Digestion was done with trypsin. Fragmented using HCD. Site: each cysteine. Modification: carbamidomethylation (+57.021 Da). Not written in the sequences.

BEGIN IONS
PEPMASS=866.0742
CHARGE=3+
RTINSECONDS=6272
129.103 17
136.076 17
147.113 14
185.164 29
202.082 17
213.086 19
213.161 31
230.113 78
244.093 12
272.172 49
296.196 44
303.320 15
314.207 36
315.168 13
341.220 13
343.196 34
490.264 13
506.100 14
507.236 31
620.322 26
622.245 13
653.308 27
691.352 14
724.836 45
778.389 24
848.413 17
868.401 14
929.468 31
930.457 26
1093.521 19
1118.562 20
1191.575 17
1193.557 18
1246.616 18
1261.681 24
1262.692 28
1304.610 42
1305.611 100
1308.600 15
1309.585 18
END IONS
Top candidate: TQLFGPADGSNSLDDNVSSALGSTDK
Estimated probability: 0.90
Not ruled out: none found
Mass error: +2.7 ppm
Intensity explained: 30%
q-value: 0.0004
Precursor neutral mass: 2595.201 Da
Residues the ladder does not order: T1-Q2, G5-L13, D15-S18, G22-D25
What each peak is:
* 129.103 = y1-H2O
* 147.113 = y1
* 213.086 = b2-NH3
* 230.113 = b2
* 244.093 = internal-ADG
* 343.196 = b3
* 490.264 = b4
* 507.236 = y5
* 620.322 = y6
* 691.352 = y7
* 778.389 = y8
* 1193.557 = y12
* 1308.600 = y13